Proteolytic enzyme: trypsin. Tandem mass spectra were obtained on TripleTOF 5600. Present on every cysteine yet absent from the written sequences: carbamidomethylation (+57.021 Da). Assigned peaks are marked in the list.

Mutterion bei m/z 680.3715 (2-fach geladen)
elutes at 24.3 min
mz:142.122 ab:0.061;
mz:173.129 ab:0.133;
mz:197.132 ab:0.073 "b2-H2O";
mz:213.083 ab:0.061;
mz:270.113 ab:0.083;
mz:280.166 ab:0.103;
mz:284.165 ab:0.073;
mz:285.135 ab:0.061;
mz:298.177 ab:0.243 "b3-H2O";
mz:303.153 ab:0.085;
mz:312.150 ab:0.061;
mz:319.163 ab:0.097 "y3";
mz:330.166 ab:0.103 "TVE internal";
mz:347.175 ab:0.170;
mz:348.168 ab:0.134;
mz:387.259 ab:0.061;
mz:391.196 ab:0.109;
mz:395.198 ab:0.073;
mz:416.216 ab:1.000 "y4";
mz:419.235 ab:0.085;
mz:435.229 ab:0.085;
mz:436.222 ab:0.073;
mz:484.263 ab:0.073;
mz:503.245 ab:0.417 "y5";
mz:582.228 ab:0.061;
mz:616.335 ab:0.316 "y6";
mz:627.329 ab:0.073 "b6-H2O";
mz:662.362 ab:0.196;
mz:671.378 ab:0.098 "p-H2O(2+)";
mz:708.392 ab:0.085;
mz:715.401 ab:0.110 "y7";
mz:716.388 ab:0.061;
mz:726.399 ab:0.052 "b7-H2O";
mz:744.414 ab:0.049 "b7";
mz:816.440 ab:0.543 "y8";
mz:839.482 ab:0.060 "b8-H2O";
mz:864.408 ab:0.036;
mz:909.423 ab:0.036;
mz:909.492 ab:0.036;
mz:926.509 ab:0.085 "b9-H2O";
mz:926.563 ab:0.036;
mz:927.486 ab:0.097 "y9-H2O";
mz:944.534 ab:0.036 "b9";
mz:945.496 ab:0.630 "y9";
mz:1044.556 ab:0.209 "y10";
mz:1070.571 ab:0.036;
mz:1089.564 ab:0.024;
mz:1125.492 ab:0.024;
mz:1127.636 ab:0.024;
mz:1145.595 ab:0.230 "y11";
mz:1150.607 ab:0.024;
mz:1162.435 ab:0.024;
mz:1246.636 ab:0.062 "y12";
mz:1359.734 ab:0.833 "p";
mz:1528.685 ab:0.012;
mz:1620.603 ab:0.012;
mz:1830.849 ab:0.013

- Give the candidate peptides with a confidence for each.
  LTTVETVLSPGDK
ID confidence: 0.99